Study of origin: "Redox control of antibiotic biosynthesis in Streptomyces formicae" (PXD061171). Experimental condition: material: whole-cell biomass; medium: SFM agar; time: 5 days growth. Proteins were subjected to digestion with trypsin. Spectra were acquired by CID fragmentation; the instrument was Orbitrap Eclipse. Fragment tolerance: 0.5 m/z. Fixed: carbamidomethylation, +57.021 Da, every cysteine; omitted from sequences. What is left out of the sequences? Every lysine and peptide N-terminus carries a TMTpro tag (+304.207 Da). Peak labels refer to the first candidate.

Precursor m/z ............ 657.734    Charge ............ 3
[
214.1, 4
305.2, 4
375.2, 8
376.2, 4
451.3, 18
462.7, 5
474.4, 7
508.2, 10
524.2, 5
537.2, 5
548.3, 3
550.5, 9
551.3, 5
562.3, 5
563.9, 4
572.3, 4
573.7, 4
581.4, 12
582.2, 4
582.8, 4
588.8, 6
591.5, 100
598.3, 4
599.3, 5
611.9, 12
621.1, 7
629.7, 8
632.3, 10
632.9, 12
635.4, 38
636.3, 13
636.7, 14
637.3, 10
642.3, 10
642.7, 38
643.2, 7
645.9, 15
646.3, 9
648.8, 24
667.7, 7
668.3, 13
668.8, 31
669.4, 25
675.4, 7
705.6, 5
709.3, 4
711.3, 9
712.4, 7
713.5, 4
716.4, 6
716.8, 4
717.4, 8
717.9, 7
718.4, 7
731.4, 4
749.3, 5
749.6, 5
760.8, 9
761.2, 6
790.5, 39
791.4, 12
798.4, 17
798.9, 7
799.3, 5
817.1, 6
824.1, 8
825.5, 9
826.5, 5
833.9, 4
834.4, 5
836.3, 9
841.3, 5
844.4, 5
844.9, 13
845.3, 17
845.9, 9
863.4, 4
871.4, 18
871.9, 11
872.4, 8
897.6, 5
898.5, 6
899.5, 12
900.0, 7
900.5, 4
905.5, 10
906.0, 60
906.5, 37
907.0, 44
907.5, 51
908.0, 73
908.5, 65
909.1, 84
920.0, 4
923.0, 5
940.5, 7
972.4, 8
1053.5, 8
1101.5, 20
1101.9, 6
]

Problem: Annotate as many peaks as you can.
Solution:
451.3: y1
635.4: y3
749.3: y4
375.2: y4^2
591.5: y5^2
648.8: y6^2
705.6: y7^2
798.4: y8^2
562.3: b2
675.4: b3
790.5: b4
611.9: b5^2
668.8: b6^2
636.3: y3 iso1
791.4: b4 iso1

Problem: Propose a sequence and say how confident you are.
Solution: AWIDKNPSK
Conf.: high, 99%

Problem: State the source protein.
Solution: Substrate-binding region of ABC-type glycine betaine transport system (KY5_4924, A0A291QE94), residues 306 to 314.

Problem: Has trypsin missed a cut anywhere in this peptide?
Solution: Count: 1. Location: after K5.

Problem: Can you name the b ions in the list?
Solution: b2, b3, b4, b5 and b6.

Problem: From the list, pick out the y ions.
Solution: y1, y3, y4, y5, y6, y7 and y8.